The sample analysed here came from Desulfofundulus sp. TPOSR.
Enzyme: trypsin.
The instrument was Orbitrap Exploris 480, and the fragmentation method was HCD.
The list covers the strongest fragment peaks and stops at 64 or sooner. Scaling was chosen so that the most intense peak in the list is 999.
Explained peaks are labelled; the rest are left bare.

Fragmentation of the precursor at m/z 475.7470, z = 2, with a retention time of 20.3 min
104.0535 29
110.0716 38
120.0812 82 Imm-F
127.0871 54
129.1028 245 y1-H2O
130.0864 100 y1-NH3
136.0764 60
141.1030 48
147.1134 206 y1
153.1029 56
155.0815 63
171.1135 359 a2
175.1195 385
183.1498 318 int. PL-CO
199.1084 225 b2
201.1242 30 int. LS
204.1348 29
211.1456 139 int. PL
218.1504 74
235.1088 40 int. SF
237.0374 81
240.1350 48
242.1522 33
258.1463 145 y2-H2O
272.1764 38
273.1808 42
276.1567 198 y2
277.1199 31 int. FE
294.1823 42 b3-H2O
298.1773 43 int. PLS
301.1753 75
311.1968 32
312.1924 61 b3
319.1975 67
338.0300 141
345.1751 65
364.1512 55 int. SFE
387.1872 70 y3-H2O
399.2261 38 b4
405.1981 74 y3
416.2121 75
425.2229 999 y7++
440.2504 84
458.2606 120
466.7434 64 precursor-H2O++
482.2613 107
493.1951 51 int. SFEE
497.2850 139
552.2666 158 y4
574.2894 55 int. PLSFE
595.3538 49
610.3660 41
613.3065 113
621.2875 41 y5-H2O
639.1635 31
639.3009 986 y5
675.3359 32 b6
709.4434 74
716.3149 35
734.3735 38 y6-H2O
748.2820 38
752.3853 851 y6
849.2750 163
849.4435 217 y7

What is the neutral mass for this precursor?
Using (m/z − 1.00728) × 2, the mass is 949.479 Da.

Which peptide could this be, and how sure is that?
{"TPLSFEEK": "confident"}

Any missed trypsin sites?
It has none.

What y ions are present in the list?
y1, y2, y3, y4, y5, y6 and y7.